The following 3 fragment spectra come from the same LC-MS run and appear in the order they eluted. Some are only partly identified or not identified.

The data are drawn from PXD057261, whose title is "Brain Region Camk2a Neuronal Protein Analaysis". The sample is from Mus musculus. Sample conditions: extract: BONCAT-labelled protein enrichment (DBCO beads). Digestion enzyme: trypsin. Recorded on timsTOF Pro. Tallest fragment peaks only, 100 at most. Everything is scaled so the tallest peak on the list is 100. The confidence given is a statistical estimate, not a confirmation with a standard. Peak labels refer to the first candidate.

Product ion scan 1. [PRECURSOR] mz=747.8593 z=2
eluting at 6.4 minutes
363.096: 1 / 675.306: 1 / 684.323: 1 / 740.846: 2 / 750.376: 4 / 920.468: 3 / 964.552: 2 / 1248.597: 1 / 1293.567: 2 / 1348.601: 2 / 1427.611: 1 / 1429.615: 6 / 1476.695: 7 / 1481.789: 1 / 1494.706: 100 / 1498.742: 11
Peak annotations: {"b_3": 363.096, "y_8": 920.468, "b_12": 1348.601, "precursor": 1494.706}
Suggested sequence: SC[+57.0215]DLVGEKDKESK (very likely)

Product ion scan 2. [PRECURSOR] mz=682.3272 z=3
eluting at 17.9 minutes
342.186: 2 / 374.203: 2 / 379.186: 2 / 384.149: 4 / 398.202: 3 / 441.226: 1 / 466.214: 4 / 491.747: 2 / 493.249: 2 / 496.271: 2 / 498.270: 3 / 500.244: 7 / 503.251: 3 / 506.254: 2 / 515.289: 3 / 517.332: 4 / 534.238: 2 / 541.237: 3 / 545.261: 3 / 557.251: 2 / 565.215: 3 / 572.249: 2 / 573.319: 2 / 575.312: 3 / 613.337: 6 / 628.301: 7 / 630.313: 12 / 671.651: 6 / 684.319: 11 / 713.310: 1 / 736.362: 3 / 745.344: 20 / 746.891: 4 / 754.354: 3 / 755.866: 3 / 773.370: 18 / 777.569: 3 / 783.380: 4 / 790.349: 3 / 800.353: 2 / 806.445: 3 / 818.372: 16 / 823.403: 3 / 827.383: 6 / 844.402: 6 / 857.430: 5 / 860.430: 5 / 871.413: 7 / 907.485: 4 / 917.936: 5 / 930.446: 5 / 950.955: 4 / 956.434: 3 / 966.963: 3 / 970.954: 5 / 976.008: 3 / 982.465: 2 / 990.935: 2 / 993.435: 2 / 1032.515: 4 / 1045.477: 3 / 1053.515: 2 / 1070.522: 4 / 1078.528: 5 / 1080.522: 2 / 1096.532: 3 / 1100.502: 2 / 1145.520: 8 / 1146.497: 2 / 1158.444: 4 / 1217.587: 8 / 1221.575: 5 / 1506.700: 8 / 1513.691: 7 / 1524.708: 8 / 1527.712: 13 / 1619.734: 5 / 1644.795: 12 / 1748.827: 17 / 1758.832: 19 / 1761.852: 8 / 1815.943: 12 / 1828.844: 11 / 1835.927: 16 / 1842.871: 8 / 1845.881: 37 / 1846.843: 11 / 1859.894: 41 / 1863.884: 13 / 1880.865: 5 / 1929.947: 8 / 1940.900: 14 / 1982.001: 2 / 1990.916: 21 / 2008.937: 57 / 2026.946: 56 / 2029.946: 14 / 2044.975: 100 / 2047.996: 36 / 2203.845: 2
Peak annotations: {"b_4-NH3": 384.149, "b_5": 500.244, "y_4": 517.332, "y_13++": 773.370, "y_7": 806.445, "y_15-NH3++": 871.413, "y_8": 907.485, "y_16++": 930.446, "y_13-H2O": 1527.712, "y_14": 1644.795, "y_15": 1758.832, "y_16-NH3": 1842.871, "y_16": 1859.894, "b_17-H2O": 1880.865, "precursor": 2044.975}
Suggested sequence: NATNVEQSFM[+15.9949]TM[+15.9949]AAEIKK (very likely)

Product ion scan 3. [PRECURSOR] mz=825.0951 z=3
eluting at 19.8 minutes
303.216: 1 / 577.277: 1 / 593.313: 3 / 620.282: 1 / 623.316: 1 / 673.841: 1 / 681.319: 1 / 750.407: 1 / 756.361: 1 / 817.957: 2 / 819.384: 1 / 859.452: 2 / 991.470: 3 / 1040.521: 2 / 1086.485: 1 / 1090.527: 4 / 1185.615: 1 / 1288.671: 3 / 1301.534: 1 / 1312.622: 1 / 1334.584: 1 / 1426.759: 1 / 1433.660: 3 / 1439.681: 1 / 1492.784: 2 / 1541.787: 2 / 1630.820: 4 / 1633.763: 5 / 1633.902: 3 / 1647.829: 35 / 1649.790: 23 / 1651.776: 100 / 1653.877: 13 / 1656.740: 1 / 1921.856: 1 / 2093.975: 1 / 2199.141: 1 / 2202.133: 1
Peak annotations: {"y_10++": 593.313, "b_9": 991.470, "b_10": 1090.527, "y_10": 1185.615, "b_12": 1288.671, "y_20-H2O": 2202.133}
Suggested sequence: RPEGPPEPMVVVPVDVEKEDVR (toss-up)